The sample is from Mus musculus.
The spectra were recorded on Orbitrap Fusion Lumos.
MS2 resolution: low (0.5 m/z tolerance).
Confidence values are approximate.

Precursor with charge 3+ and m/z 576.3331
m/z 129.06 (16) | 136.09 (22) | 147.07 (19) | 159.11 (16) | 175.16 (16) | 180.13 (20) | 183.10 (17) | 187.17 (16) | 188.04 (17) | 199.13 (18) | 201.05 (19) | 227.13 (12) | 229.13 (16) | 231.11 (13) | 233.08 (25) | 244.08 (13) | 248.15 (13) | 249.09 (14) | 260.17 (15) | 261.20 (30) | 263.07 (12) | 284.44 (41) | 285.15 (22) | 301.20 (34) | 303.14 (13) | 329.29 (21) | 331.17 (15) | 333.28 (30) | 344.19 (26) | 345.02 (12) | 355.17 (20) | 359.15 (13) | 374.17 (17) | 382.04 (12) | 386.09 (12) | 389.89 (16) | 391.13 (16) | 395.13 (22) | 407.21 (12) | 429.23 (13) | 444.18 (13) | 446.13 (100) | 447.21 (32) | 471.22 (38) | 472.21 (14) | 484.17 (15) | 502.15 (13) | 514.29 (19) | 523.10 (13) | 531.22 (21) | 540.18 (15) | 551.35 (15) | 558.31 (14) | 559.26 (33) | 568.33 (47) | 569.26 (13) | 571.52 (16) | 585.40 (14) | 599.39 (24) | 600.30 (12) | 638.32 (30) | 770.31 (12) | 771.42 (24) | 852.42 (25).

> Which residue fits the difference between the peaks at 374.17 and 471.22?
Subtraction gives 97.05, which matches the residue mass of proline (P) (97.05).

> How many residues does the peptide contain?
Residues: 16.

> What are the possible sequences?
LM[Oxidation]LPPPPLTISGVFTK [99%]

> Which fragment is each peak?
y1 +K = 147.07, y2 +T = 248.15, y3 +F = 395.13, y5 +GV = 551.35, y6 +S = 638.32, y8 +TI = 852.42, b3 +LM[Oxidation]L = 374.17, b4 +P = 471.22, b5 +P = 568.33, b6 2+ +P = 333.28, y1-H2O = 129.06, y2-NH3 = 231.11, a2 = 233.08, b4 isotope = 472.21, b5 isotope = 569.26

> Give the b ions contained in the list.
b3, b4, b5 and b6.

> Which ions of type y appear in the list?
y1, y2, y3, y5, y6 and y8.